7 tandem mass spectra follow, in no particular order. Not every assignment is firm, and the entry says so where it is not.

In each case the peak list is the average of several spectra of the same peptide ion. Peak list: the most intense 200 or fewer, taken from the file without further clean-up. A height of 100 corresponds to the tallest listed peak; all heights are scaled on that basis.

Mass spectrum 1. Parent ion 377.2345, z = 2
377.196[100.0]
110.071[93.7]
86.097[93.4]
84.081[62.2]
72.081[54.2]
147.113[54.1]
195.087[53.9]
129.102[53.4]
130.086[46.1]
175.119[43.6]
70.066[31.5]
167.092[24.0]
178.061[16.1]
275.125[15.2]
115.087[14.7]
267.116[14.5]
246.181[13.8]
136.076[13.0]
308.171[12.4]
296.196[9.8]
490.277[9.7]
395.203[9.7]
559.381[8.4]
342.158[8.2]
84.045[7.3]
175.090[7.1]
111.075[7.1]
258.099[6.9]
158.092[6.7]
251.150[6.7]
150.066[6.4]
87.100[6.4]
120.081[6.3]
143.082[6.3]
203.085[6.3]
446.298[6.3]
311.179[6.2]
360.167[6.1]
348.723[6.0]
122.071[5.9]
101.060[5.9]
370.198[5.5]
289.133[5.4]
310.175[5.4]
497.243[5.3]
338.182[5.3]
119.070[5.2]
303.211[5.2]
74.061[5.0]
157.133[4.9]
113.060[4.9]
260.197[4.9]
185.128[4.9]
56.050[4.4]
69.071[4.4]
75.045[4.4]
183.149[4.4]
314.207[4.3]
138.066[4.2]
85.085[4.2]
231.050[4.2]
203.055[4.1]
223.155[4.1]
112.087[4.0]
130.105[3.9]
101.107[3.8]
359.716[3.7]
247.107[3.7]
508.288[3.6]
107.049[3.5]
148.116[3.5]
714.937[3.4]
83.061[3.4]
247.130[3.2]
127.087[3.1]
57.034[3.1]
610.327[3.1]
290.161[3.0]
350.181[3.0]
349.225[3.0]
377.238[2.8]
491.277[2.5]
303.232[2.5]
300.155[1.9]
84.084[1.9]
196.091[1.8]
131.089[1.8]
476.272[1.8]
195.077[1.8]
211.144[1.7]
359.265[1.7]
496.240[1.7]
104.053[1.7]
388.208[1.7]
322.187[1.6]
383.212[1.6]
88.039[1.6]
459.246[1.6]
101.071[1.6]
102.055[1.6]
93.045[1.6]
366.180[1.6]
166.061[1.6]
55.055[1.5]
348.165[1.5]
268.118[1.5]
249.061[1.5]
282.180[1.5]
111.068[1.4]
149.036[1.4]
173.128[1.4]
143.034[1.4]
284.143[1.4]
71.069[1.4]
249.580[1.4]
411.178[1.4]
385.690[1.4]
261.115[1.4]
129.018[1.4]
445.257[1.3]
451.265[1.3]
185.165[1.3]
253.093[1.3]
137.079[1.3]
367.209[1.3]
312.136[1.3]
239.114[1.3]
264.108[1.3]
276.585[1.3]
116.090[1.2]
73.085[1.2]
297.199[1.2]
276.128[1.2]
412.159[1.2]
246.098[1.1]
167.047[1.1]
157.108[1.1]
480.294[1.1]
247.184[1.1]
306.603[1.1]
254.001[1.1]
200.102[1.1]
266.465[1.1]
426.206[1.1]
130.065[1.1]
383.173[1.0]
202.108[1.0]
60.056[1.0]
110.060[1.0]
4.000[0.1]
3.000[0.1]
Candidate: HGISLVK
Estimated confidence: more likely than not, 65%
Alternatives: GHLSIVK (less likely, 30%)
Ions assigned (first sequence): y1 at 147.11 | y2 at 246.18 | y3 at 359.27 | y4 at 446.30 | y5 at 559.38 | b2 at 195.09 | b3 at 308.17 | b4 at 395.20 | b5 at 508.29 | y1-H2O at 129.10 | y1-NH3 at 130.09 | b3-H2O at 290.16 | b5-H2O at 490.28 | a2 at 167.09 | a4 at 367.21 | a5 at 480.29 | prec 2+ at 377.24 | internal-ISL-H2O at 296.20 | internal-ISL at 314.21 | immonium V at 72.08 | immonium K-NH3 at 84.08 | immonium L/I at 86.10 | immonium K at 101.11 | immonium H at 110.07 | immonium V isotope at 73.09 | immonium K-NH3 isotope at 85.09 | immonium L/I isotope at 87.10 | immonium H isotope at 111.08 | y1-H2O isotope at 130.11 | y1-NH3 isotope at 131.09 | y1 isotope at 148.12 | b2 isotope at 196.09 | y2 isotope at 247.18 | internal-ISL-H2O isotope at 297.20 | b5-H2O isotope at 491.28

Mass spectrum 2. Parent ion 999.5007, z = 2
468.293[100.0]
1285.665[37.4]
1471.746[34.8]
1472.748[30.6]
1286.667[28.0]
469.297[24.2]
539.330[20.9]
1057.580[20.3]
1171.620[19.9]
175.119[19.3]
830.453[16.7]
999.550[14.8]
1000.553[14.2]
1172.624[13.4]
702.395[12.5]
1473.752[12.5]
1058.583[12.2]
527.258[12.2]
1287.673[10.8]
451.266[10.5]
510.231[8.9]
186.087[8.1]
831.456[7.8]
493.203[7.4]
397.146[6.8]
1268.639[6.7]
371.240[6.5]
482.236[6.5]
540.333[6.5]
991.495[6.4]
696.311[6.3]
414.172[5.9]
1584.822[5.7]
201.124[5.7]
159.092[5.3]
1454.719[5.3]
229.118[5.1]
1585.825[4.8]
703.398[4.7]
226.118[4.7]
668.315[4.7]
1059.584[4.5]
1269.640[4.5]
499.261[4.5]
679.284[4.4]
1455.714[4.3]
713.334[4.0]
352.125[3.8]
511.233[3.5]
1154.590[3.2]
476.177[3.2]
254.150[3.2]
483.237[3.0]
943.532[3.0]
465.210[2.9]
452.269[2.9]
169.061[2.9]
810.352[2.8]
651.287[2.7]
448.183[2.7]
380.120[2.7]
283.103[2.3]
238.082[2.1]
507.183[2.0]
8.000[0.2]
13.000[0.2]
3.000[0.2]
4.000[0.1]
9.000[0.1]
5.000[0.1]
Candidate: GQNNLWNNGGIQYAPPVR
Estimated confidence: almost certain, 99%
PTMs: none | Elemental formula: C88H132N28O26 | Intensity explained: 85% | Bonds covered: 13 of 17 | Stretches of unproven order: G1-Q2, P16-V17
Ions assigned: y1 at 175.12 | y3 at 371.24 | y4 at 468.29 | y5 at 539.33 | y6 at 702.40 | y7 at 830.45 | y8 at 943.53 | y10 at 1057.58 | y11 at 1171.62 | y12 at 1285.67 | y13 at 1471.75 | y14 at 1584.82 | b2 at 186.09 | b4 at 414.17 | b5 at 527.26 | b6 at 713.33 | y4-NH3 at 451.27 | y11-NH3 at 1154.59 | y12-NH3 at 1268.64 | y13-NH3 at 1454.72 | b2-NH3 at 169.06 | b3-NH3 at 283.10 | b4-NH3 at 397.15 | b5-NH3 at 510.23 | b6-NH3 at 696.31 | b7-NH3 at 810.35 | a5 at 499.26 | immonium W at 159.09 | y4-NH3 isotope at 452.27 | y4 isotope at 469.30 | b5-NH3 isotope at 511.23 | y5 isotope at 540.33 | y6 isotope at 703.40 | y7 isotope at 831.46 | y10 isotope at 1058.58 | y10 2nd isotope at 1059.58 | y11 isotope at 1172.62 | y12-NH3 isotope at 1269.64 | y12 isotope at 1286.67 | y12 2nd isotope at 1287.67 | y13-NH3 isotope at 1455.71 | y13 isotope at 1472.75 | y13 2nd isotope at 1473.75 | y14 isotope at 1585.83

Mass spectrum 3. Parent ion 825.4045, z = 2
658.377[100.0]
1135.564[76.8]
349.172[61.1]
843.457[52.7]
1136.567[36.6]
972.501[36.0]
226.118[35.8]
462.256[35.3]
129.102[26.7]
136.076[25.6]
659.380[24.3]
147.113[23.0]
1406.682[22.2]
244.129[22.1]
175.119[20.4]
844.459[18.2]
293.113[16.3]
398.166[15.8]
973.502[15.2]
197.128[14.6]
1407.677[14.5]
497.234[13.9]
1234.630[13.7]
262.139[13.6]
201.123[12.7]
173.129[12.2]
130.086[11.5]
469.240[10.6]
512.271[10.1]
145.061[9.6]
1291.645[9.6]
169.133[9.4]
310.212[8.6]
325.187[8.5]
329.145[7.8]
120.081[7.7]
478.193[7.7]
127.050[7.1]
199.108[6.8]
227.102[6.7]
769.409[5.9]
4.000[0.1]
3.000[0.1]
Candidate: GSVN[Deamidated]GVYEGQPVISDK
Estimated confidence: almost certain, 99%
PTMs: deamidation on N4 | Elemental formula: C71H112N18O27 | Intensity explained: 93% | Bonds covered: 12 of 15 | Stretches of unproven order: G1-S2, G9-Q10, P11-V12
Ions assigned: y1 at 147.11 | y2 at 262.14 | y3 at 349.17 | y4 at 462.26 | y6 at 658.38 | y8 at 843.46 | y9 at 972.50 | y10 at 1135.56 | y11 at 1234.63 | y12 at 1291.65 | y13 at 1406.68 | b2 at 145.06 | b3 at 244.13 | y1-H2O at 129.10 | y1-NH3 at 130.09 | y7-NH3 at 769.41 | b2-H2O at 127.05 | b3-H2O at 226.12 | b5-H2O at 398.17 | b6-H2O at 497.23 | internal-PV-CO at 169.13 | internal-IS-CO at 173.13 | internal-PV at 197.13 | internal-IS at 201.12 | internal-YE at 293.11 | internal-PVI at 310.21 | internal-QPV at 325.19 | internal-YEGQ at 478.19 | internal-PVISD at 512.27 | immonium Y at 136.08 | y6 isotope at 659.38 | y8 isotope at 844.46 | y9 isotope at 973.50 | y10 isotope at 1136.57 | y13 isotope at 1407.68

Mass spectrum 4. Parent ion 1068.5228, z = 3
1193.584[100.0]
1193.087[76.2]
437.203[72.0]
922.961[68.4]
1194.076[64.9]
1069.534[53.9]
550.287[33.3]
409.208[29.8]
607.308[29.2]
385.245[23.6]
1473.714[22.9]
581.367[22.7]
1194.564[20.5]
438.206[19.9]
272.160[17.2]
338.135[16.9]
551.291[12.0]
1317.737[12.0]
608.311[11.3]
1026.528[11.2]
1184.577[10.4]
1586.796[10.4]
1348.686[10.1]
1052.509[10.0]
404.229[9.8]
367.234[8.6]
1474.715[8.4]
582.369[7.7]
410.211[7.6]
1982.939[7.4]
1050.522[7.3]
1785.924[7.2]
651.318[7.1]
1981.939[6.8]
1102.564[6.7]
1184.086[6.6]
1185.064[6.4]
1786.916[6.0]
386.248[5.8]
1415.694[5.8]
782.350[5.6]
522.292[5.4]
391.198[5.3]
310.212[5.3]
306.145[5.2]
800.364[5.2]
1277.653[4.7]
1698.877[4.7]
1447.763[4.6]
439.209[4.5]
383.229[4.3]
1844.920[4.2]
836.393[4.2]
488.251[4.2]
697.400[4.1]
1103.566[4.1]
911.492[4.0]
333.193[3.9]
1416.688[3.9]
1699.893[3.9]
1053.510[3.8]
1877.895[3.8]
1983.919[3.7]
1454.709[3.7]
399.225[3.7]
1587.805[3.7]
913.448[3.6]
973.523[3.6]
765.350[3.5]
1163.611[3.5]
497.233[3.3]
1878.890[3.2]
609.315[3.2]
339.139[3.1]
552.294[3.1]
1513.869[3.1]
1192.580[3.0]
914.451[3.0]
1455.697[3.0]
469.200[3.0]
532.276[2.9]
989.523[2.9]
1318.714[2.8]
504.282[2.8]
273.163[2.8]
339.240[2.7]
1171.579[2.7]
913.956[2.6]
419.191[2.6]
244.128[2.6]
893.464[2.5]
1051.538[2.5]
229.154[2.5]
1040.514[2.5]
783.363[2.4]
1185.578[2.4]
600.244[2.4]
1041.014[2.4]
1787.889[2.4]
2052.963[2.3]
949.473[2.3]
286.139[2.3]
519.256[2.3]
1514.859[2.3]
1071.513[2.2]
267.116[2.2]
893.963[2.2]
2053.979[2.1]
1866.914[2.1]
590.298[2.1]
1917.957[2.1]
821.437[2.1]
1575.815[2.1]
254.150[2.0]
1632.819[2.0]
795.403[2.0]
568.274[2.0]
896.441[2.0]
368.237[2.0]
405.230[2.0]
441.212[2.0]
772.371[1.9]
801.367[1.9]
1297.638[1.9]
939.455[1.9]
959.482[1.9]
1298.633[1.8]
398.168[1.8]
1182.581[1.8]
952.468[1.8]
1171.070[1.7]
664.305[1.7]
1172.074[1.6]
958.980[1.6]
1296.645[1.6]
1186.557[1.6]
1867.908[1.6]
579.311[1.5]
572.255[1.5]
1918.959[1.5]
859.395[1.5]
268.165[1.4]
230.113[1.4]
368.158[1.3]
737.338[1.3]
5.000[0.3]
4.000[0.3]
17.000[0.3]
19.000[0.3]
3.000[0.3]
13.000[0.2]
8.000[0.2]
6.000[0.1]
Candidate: GNLGQDPEVRYMPNGGAVANITLATSESWR
Estimated confidence: highly likely, 90%
PTMs: none | Elemental formula: C137H215N41O46S | Intensity explained: 7% | Bonds covered: 11 of 29 | Stretches of unproven order: G1-N14, G16-A17, S26-R30
Ions assigned: y5 at 664.31 | y6 at 765.35 | y7 at 836.39 | y8 at 949.47 | y9 at 1050.52 | y10 at 1163.61 | y11 at 1277.65 | y12 at 1348.69 | y13 at 1447.76 | y15 at 1575.82 | y16 at 1632.82 | b23 2+ at 1184.58 | y18-H2O 2+ at 913.45 | y18-H2O 2+ isotope at 913.96 | y18-H2O 2+ 2nd isotope at 914.45 | y9 isotope at 1051.54 | b23 2+ isotope at 1185.06 | b23 2+ 2nd isotope at 1185.58

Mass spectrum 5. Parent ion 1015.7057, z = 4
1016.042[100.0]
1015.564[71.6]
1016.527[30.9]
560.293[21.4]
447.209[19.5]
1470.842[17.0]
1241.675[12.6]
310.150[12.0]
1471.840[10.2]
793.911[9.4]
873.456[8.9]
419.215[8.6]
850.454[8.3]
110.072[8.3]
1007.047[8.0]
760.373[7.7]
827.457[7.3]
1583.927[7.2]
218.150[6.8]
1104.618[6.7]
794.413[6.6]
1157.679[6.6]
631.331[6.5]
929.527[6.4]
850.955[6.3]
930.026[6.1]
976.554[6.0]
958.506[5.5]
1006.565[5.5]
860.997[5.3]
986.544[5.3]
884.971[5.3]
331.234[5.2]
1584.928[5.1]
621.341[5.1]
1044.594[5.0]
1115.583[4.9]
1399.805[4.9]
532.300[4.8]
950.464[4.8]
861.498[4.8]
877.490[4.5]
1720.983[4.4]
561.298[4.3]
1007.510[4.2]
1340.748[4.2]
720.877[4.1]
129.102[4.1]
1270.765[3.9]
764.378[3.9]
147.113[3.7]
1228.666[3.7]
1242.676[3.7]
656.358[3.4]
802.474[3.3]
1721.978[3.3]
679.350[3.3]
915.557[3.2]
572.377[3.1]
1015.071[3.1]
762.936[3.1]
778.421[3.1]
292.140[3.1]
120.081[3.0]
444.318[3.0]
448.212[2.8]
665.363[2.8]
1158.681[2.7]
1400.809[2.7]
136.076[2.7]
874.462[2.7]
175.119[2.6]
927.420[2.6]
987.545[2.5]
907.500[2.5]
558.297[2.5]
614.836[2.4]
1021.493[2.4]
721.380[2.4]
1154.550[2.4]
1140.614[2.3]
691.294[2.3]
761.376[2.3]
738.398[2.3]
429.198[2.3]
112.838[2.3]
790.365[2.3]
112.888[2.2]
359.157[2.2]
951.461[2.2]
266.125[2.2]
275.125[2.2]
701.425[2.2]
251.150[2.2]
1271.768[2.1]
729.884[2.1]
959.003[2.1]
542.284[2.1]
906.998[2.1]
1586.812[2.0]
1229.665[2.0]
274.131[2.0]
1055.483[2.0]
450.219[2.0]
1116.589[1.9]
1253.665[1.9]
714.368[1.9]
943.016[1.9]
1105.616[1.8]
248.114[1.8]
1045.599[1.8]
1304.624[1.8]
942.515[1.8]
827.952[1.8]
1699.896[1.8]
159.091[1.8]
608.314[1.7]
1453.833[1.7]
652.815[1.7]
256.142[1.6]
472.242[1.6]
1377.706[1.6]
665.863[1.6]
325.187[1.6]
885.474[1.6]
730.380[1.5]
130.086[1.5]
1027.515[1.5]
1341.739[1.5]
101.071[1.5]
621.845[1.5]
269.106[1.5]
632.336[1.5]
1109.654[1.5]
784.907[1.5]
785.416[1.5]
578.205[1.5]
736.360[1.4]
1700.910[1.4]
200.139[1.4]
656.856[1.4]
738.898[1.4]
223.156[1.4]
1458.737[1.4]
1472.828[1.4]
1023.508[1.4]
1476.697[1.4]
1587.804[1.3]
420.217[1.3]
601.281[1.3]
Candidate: HMN[Deamidated]ADTDYSIAEAAFNKGETAMTIN[Deamidated]GPWAWSNIDTSK
Estimated confidence: less likely, 30%
Alternatives: HMNADTDYSIAEAAFN[Deamidated]KGETAMTIN[Deamidated]GPWAWSNIDTSK (less likely, 30%); something unlisted (about even, 40%)
The site of the modification is ambiguous.
Ions assigned (first sequence): y1 at 147.11 | y4 at 450.22 | y7 at 764.38 | y8 at 950.46 | y9 at 1021.49 | y11 at 1304.62 | y11 2+ at 652.82 | y21 2+ at 1154.55 | b2 at 269.11 | y1-H2O at 129.10 | y1-NH3 at 130.09 | immonium H at 110.07 | immonium F at 120.08 | immonium Y at 136.08 | y8 isotope at 951.46

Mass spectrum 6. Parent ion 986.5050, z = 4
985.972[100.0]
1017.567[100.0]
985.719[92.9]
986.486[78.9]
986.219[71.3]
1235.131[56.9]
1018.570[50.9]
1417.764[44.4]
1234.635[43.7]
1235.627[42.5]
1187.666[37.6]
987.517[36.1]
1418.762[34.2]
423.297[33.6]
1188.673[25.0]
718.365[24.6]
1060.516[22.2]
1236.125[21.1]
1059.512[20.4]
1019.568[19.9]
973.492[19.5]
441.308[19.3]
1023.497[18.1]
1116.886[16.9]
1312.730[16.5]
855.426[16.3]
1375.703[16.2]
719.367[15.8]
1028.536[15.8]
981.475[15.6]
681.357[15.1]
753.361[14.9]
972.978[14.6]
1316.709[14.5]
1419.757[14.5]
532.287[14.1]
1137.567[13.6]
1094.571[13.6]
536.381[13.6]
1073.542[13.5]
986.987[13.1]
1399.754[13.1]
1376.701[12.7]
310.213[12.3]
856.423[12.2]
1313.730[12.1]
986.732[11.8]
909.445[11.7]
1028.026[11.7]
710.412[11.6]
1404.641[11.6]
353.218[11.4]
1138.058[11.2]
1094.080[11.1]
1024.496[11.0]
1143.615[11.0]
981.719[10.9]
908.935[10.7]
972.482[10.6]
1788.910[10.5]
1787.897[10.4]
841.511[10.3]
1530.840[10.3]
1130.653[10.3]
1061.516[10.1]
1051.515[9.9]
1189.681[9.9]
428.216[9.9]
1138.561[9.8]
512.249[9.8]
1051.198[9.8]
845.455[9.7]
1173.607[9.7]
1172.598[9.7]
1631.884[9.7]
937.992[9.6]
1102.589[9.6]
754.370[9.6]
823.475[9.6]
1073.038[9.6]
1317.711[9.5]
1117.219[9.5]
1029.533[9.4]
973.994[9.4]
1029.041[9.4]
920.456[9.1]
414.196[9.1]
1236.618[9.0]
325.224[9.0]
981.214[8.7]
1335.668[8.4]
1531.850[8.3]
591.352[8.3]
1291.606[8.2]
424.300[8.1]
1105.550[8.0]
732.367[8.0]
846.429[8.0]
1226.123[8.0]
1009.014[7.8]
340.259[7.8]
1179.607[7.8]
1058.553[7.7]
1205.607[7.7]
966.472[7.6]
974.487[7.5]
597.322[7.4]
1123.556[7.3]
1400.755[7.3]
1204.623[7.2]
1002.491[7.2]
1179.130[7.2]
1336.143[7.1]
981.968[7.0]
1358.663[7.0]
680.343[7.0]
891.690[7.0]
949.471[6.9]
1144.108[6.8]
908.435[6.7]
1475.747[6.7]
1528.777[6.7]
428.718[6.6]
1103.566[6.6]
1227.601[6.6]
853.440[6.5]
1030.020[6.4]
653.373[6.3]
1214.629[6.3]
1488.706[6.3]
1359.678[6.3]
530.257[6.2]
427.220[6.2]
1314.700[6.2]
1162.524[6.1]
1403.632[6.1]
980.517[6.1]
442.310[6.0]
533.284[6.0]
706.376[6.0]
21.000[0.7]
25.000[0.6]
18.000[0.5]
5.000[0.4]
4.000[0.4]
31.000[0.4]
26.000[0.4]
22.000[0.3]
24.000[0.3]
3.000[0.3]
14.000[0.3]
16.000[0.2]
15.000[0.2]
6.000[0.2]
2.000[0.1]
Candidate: GVPVPPGC[Carbamidomethyl]LIDVN[Deamidated]GVPTTNPAVMQESPLGSLLTFAEHK
Estimated confidence: highly likely, 90%
PTMs: carbamidomethylation on C8 and deamidation on N13 | Elemental formula: C175H280N44O55S2 | Intensity explained: 19% | Bonds covered: 13 of 37 | Stretches of unproven order: G1-V4, P5-C8, L9-D11, N13-V15, P16-N19, P20-V22, M23-Q24, P27-L28, G29-L31, T33-K38
Ions assigned: y6 at 732.37 | y7 at 845.46 | y10 at 1102.59 | y12 at 1312.73 | y13 at 1399.75 | y14 at 1528.78 | y16 at 1787.90 | y19 2+ at 1028.03 | y23 2+ at 1234.64 | y30 3+ at 1060.52 | b4 at 353.22 | b11 at 1105.55 | b12 at 1204.62 | b15 at 1475.75 | y23-NH3 2+ at 1226.12 | b14-H2O at 1358.66 | a4 at 325.22 | y19 2+ isotope at 1028.54 | y19 2+ 2nd isotope at 1029.04 | y19 2+ 3rd isotope at 1029.53 | b12 isotope at 1205.61 | y23 2+ isotope at 1235.13 | y23 2+ 2nd isotope at 1235.63 | y23 2+ 3rd isotope at 1236.13 | y12 isotope at 1313.73 | b14-H2O isotope at 1359.68 | y13 isotope at 1400.76 | y16 isotope at 1788.91

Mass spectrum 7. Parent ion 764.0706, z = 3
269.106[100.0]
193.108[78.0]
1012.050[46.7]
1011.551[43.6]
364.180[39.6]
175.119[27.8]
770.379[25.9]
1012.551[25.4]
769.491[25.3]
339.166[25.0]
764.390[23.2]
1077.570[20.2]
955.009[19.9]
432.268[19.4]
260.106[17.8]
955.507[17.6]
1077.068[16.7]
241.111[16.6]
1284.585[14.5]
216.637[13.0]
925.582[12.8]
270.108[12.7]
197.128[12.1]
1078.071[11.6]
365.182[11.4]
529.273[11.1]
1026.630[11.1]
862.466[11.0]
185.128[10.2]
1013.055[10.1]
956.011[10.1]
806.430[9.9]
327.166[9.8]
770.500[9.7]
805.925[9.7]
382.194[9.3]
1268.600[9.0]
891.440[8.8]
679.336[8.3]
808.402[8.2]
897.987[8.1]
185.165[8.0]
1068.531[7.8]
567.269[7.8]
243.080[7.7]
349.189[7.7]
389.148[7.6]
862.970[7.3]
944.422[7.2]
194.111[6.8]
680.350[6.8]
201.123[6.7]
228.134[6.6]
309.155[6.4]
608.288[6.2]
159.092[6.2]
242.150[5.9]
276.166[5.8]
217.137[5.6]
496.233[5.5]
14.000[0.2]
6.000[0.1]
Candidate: HMLNALTALGVSYTLSADRTR
Estimated confidence: highly likely, 90%
PTMs: none | Elemental formula: C98H164N30O31S | Intensity explained: 60% | Bonds covered: 9 of 20 | Stretches of unproven order: T7-D18
Ions assigned: y1 at 175.12 | y2 at 276.17 | y3 at 432.27 | y3 2+ at 216.64 | y15 2+ at 805.93 | y16 2+ at 862.47 | y17 2+ at 897.99 | y18 2+ at 955.01 | y19 2+ at 1011.55 | y20 2+ at 1077.07 | b2 at 269.11 | b3 at 382.19 | b4 at 496.23 | b5 at 567.27 | b6 at 680.35 | b3-H2O at 364.18 | a2 at 241.11 | internal-AL at 185.13 | internal-LS at 201.12 | internal-LN at 228.13 | internal-ALG at 242.15 | y3 2+ isotope at 217.14 | b2 isotope at 270.11 | b3-H2O isotope at 365.18 | y15 2+ isotope at 806.43 | y16 2+ isotope at 862.97 | y18 2+ isotope at 955.51 | y18 2+ 2nd isotope at 956.01 | y19 2+ isotope at 1012.05 | y19 2+ 2nd isotope at 1012.55 | y19 2+ 3rd isotope at 1013.06 | y20 2+ isotope at 1077.57 | y20 2+ 2nd isotope at 1078.07

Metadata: Species sampled: Escherichia coli. Fragmentation mode: HCD.